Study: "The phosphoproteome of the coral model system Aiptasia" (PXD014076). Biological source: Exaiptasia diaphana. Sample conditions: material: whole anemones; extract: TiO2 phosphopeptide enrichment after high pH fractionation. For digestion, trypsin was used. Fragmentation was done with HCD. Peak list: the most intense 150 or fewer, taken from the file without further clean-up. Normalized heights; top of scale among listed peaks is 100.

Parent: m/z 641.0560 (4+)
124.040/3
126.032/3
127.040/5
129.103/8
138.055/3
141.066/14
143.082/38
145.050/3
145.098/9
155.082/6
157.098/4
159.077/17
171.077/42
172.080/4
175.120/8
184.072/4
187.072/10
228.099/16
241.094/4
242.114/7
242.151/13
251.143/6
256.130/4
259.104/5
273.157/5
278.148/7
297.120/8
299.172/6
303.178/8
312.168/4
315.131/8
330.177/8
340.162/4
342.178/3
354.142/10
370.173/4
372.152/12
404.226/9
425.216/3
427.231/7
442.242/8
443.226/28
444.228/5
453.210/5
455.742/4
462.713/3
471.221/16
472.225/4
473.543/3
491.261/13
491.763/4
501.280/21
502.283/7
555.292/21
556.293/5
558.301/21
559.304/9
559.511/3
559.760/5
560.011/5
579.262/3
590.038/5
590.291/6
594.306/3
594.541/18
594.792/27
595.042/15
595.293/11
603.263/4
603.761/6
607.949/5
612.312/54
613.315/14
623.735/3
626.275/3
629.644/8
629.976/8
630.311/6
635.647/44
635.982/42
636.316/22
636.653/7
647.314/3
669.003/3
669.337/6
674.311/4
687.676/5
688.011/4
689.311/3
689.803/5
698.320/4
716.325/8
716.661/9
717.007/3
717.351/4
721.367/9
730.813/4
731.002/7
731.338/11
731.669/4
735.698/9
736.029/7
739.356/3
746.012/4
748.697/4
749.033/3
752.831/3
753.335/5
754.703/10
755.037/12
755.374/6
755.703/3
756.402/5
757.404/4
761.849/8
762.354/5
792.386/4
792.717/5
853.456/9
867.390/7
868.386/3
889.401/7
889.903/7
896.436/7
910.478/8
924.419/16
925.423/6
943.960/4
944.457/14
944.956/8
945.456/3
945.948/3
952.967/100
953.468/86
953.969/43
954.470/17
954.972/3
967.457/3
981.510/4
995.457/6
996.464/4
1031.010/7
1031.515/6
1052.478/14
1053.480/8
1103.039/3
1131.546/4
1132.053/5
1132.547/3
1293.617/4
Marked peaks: 175.120 = y1, 442.242 = y4, 555.292 = y5, 278.148 = y5 2+, 612.312 = y6, 853.456 = y8, 427.231 = y8 2+, 910.478 = y9, 455.742 = y9 2+, 981.510 = y10, 491.261 = y10 2+, 896.436 = y18 2+, 952.967 = y19 2+, 635.647 = y19 3+, 1031.010 = y21 2+, 687.676 = y21 3+, 1103.039 = y23 2+, 735.698 = y23 3+, 1131.546 = y24 2+, 754.703 = y24 3+, 792.386 = y25 3+, 594.541 = y25 4+, 187.072 = b2, 312.168 = y3-NH3, 425.216 = y4-NH3, 943.960 = y19-H2O 2+, 944.457 = y19-NH3 2+, 689.311 = b15-NH3 2+, 995.457 = b22-NH3 2+, 159.077 = a2, 228.099 = int P(ox)GG, 242.114 = int AGP(ox), 259.104 = int GGSG, 297.120 = int QGE-H2O, 299.172 = int GP(ox)K, 315.131 = int QGE, 340.162 = int GPQG, 372.152 = int P(ox)GGSG, 471.221 = int P(ox)GGSGV, 472.225 = int P(ox)GGSGV 13C, 491.763 = y10 2+ 13C, 556.293 = y5 13C, 594.792 = y25 4+ 13C, 595.042 = y25 4+ 13C2, 595.293 = y25 4+ 13C3, 613.315 = y6 13C, 635.982 = y19 3+ 13C, 636.316 = y19 3+ 13C2, 636.653 = y19 3+ 13C3, 688.011 = y21 3+ 13C, 736.029 = y23 3+ 13C, 755.037 = y24 3+ 13C, 755.374 = y24 3+ 13C2, 755.703 = y24 3+ 13C3, 792.717 = y25 3+ 13C, 944.956 = y19-NH3 2+ 13C, 945.456 = y19-NH3 2+ 13C2, 953.468 = y19 2+ 13C, 953.969 = y19 2+ 13C2, 954.470 = y19 2+ 13C3, 1031.515 = y21 2+ 13C, 1132.053 = y24 2+ 13C, 1132.547 = y24 2+ 13C2
Proposed sequence: GEP(ox)GGSGVP(ox)GERGPQGEAGP(ox)KGP(ox)P(ox)GPR (prob. 70%)